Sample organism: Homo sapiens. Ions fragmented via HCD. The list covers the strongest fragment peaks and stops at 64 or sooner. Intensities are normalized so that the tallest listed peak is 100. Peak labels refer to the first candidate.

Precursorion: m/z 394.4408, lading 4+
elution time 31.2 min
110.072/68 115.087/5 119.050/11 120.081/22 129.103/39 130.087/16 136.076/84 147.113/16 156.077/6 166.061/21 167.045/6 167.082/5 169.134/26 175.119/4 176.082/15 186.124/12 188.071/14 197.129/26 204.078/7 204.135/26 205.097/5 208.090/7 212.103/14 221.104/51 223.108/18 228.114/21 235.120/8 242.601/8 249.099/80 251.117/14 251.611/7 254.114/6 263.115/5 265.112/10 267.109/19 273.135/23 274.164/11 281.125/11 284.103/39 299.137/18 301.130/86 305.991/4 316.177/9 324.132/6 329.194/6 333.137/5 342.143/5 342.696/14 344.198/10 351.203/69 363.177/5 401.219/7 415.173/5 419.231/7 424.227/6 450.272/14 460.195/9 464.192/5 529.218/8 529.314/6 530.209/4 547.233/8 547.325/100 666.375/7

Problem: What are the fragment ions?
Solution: 147.113 (y1) | 204.135 (y2) | 351.203 (y3) | 450.272 (y4) | 547.325 (y5) | 274.164 (y5 2+) | 342.696 (y6 2+) | 424.227 (y7 2+) | 267.109 (b2) | 129.103 (y1-H2O) | 130.087 (y1-NH3) | 186.124 (y2-H2O) | 249.099 (b2-H2O) | 460.195 (b4-H2O) | 169.134 (int. PV-CO) | 197.129 (int. PV) | 205.097 (int. FG) | 212.103 (int. PN) | 235.120 (int. HP) | 273.135 (int. YH-CO) | 281.125 (int. PNS-H2O) | 299.137 (int. PNS) | 301.130 (int. YH) | 344.198 (int. PVF) | 401.219 (int. PVFG) | 464.192 (int. YYH) | 110.072 (H immonium) | 120.081 (F immonium) | 136.076 (Y immonium)

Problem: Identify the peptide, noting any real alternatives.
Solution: EHPNSYYHPVFGK
How sure: 99%
Other possibilities: n/a